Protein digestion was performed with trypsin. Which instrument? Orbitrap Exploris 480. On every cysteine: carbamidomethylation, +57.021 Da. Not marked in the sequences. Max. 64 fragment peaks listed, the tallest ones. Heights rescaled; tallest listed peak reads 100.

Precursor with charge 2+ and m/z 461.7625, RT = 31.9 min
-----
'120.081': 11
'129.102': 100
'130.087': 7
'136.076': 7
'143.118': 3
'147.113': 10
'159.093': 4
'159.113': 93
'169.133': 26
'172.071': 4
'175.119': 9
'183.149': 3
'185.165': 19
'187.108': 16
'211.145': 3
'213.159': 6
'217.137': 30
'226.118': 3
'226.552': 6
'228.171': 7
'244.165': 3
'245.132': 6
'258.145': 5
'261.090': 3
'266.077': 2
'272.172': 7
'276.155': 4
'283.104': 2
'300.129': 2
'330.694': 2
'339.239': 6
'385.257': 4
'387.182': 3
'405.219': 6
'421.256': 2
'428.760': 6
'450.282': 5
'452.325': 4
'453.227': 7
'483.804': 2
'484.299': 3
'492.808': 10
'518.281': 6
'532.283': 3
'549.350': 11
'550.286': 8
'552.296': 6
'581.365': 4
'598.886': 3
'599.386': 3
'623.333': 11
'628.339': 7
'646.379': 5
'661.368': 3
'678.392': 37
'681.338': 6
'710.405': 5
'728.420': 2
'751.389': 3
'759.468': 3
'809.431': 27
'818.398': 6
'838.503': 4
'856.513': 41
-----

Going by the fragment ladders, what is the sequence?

With a charge of 2+, the precursor at m/z 461.7625 amounts to 921.510 Da as a neutral molecule.

Start at 19.018 (water plus a proton) and follow the y series from the C-terminus:
y1 147.113: +128.095 = K
y3 450.282: +303.169 = possibly F + R
y4 549.350: +99.068 = V
y5 678.392: +129.042 = E
y6 809.431: +131.039 = M
Step from the last y ion to MH+: 113.09 = L/I

The steps fix LMEV[303.169]K, where a mass stands for residues that they leave open. L stands for leucine or isoleucine, which have the same mass.

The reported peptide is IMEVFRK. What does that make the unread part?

Gap 303.169 -> FR (303.170)
Whole peptide: calculated 921.511 Da, measured 921.510.

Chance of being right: 99%
Fragment matches:
* 120.081 = immonium F
* 129.102 = y1-H2O
* 130.087 = y1-NH3
* 147.113 = y1
* 217.137 = a2
* 245.132 = b2
* 330.694 = y5-H2O^2
* 405.219 = y6^2
* 450.282 = y3
* 549.350 = y4
* 661.368 = y5-NH3
* 678.392 = y5
* 809.431 = y6